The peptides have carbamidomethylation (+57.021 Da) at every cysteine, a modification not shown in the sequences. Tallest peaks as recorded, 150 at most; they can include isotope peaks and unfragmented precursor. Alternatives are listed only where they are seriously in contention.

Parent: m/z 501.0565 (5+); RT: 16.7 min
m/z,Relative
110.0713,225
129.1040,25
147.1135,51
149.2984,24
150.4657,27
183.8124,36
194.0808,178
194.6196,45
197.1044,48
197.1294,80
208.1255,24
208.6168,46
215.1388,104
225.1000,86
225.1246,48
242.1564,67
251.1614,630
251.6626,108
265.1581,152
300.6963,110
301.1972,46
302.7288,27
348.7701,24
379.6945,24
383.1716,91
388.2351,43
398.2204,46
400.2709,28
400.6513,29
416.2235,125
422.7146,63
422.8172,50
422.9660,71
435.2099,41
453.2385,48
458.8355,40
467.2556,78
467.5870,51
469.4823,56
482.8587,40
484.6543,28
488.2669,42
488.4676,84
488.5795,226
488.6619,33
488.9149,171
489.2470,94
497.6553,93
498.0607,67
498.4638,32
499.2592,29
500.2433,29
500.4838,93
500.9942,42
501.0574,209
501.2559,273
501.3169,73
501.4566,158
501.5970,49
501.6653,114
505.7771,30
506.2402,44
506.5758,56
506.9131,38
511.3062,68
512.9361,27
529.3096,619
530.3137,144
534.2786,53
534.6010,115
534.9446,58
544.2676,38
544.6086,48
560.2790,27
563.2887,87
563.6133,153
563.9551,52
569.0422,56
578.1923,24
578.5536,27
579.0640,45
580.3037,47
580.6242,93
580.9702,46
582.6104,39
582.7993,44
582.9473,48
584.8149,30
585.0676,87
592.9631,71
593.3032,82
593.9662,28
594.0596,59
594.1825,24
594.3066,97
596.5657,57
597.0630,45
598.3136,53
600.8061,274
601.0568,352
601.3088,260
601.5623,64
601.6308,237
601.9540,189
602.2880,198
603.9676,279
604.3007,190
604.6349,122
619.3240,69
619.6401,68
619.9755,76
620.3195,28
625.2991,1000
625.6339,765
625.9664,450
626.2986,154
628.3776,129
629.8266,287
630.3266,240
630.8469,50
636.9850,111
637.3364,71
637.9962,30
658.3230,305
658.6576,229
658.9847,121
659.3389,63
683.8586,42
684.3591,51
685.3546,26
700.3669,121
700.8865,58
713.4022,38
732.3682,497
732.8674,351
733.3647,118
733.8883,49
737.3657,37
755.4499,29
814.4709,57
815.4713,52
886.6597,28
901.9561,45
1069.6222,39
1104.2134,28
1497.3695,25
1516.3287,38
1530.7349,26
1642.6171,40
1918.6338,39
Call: TSRALVADSHPESERISM[+15.9949]RQSK, 0.90
PTMs: oxidation on M18
Molecular formula: C101H173N35O37S
Calculated mass: 2500.2452 Da
Precursor mass error: +0.4 ppm
Bond coverage: 6 of 21
Order not shown by the fragments: T1-A4, A7-H10, P11-E12, S13-S21
Interpreted peaks:
- 625.2991: y16^3+
- 625.6339: y16^3+ iso1
- 529.3096: b5
- 732.3682: y12^2+
- 625.9664: y16^3+ iso2
- 732.8674: y12^2+ iso1
- 658.3230: y17^3+
- 501.2559: precursor^5+ iso1
- 658.6576: y17^3+ iso1
- 488.5795: y12^3+
- 110.0713: H immonium
- 501.0574: precursor^5+
- 488.9149: y12^3+ iso1
- 501.4566: precursor^5+ iso2
- 626.2986: y16^3+ iso3
- 265.1581: b5^2+
- 530.3137: b5 iso1
- 628.3776: b6
- 416.2235: b4
- 700.3669: y12-CH4SO^2+
- 733.3647: y12^2+ iso2
- 489.2470: y12^3+ iso2
- 497.6553: precursor-NH3^5+
- 501.3169: a5
- 619.3240: y10^2+
- 511.3062: b5-H2O
- 147.1135: y1
- 398.2204: b4-H2O
- 208.6168: b4^2+
- 129.1040: y1-H2O

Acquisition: Taxon: Homo sapiens. The proteins had been digested by trypsin. The peptide ions were fragmented by HCD.